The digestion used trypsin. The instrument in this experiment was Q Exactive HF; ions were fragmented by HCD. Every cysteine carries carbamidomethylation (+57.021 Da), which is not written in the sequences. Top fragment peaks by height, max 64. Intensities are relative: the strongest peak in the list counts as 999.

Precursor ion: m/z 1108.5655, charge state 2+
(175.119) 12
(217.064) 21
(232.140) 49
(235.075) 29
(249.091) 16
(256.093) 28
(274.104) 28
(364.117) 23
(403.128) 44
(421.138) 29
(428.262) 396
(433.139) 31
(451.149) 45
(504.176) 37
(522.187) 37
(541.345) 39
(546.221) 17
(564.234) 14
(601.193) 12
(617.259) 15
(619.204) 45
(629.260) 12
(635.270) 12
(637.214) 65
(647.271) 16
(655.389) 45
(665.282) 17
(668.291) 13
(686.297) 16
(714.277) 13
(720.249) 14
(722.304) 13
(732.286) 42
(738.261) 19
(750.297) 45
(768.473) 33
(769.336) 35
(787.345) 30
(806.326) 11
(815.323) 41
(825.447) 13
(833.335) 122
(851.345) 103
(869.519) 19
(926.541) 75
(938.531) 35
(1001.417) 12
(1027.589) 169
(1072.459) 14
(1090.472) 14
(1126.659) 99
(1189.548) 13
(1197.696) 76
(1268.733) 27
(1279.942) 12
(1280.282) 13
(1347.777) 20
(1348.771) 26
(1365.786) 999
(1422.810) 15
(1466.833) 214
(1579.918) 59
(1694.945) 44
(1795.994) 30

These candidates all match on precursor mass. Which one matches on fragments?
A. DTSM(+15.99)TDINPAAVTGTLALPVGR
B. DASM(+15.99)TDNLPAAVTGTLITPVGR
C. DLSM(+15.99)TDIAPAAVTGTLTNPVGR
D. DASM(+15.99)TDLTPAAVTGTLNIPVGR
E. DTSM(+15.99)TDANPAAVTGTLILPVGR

It's D: DASM(+15.99)TDLTPAAVTGTLNIPVGR. Counting the matched b and y ions gives 5 for A, 10 for B, 4 for C, 25 for D and 6 for E.

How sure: secure
Annotated peaks: y1 175.12, SM(+15.99)-H2O internal 217.06, y2 232.14, SM(+15.99) internal 235.08, M(+15.99)T internal 249.09, b3-H2O 256.09, b3 274.10, M(+15.99)TD internal 364.12, b4-H2O 403.13, b4 421.14, y4 428.26, SM(+15.99)TD internal 451.15, b5-H2O 504.18, b5 522.19, y5 541.35, b6-H2O 619.20, b6 637.21, y6 655.39, b7-CH4SO 686.30, a7 722.30, b7-H2O 732.29, b7 750.30, y7 768.47, b8-CH4SO 787.35, b8-H2O 833.34, b8 851.35, y8 869.52, y9 926.54, b10-H2O 1001.42, y10 1027.59, b11-H2O 1072.46, b11 1090.47, y11 1126.66, b12 1189.55, y12 1197.70, y13 1268.73, y14-H2O 1347.78, y14-NH3 1348.77, y14 1365.79, y15 1466.83, y16 1579.92, y17 1694.95, y18 1795.99